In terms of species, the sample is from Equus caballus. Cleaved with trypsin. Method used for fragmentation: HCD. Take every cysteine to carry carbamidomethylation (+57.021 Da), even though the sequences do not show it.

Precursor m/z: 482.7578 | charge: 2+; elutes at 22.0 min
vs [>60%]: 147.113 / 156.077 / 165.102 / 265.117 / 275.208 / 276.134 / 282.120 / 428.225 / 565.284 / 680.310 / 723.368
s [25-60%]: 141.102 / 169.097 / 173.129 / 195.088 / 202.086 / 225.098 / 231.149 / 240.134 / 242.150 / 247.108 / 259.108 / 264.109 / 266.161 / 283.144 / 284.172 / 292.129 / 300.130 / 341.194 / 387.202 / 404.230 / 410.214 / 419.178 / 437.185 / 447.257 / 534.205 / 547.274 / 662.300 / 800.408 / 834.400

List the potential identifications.
IQFEGDKK (prob. 98%)

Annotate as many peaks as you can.
y1 = 147.11, y2 = 275.21, y4 = 447.26, y6 = 723.37, b2 = 242.15, y7-NH3 = 834.40

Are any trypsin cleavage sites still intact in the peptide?
1: after K7.

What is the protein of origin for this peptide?
6-phosphogluconate dehydrogenase, decarboxylating (PGD, A0A9L0TPP8), residues 367 to 374; the same sequence is also encoded elsewhere (other genes: 1).